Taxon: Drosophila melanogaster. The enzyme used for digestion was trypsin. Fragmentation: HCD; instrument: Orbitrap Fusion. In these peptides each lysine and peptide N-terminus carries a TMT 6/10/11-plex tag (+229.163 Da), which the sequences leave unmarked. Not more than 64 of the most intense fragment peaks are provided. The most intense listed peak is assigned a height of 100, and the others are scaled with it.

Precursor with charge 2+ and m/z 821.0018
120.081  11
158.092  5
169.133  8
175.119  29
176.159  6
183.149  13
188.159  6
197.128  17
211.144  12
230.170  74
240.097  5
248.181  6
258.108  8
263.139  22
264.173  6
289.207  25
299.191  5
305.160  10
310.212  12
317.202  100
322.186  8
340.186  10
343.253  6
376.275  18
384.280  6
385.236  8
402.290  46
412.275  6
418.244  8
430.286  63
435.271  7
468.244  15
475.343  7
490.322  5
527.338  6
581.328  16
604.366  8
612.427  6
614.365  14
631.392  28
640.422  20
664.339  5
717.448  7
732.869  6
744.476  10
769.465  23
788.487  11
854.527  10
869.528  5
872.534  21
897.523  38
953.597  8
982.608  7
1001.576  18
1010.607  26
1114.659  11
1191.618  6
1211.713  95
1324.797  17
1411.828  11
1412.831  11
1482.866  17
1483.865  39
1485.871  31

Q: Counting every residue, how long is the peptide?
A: Residue count: 12.

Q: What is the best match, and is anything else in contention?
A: SLPIEQLPVIFR
P(correct): 99%
Other contenders: none

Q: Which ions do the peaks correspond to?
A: {"imm F": 120.08, "y1-NH3": 158.09, "internal PV-CO": 169.13, "y1": 175.12, "internal LP-CO": 183.15, "internal PV": 197.13, "internal LP": 211.14, "intact tag": 230.17, "internal EQ-H2O": 240.10, "internal EQ": 258.11, "a1": 289.21, "y2-NH3": 305.16, "internal LPV": 310.21, "b1": 317.20, "y2": 322.19, "internal PIE": 340.19, "a2": 402.29, "b2-H2O": 412.28, "y3-NH3": 418.24, "b2": 430.29, "y3": 435.27, "internal PIEQ": 468.24, "b3": 527.34, "internal PIEQL": 581.33, "a4": 612.43, "y5-NH3": 614.37, "y5": 631.39, "b4": 640.42, "y6": 744.48, "b5": 769.47, "a6": 869.53, "y7": 872.53, "b6": 897.52, "a7": 982.61, "y8": 1001.58, "b7": 1010.61, "y9": 1114.66, "y10": 1211.71, "y11": 1324.80}

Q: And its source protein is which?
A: Uncoordinated 79, isoform C (unc79, Q9VDY5), residues 2495 to 2506.

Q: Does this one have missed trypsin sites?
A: Zero.